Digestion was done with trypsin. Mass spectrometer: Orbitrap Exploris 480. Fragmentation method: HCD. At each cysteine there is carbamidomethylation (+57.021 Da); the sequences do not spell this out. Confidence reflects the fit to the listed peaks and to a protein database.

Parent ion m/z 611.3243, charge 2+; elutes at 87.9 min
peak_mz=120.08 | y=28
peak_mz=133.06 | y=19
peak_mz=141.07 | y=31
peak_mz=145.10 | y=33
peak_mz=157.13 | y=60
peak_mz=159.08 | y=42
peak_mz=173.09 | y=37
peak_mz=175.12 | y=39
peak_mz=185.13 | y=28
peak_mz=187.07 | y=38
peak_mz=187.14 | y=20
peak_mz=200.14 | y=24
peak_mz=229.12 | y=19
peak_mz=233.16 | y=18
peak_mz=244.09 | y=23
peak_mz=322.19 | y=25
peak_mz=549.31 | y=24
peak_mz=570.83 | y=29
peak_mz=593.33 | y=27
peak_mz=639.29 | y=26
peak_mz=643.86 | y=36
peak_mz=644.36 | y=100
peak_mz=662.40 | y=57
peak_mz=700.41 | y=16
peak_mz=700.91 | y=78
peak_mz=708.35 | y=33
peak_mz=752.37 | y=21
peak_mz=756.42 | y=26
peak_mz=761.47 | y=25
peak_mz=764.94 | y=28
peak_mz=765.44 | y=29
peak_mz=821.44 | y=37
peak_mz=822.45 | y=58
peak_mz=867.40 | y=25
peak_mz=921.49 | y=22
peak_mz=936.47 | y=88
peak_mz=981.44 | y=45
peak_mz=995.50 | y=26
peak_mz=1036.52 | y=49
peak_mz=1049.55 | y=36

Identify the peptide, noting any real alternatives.
ATIDLDGFELK
Posterior probability: 0.95
Close rivals: none

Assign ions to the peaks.
- 593.33: y5
- 708.35: y6
- 821.44: y7
- 936.47: y8
- 1049.55: y9
- 173.09: b2
- 145.10: a2
- 120.08: Imm-F
Another precursor seems to contribute: ALNCVLQFVR, 2+, precursor 610.33. Ions: y1 175.12, b2 185.13, y4 549.31, y5 662.40, y6 761.47, y7 921.49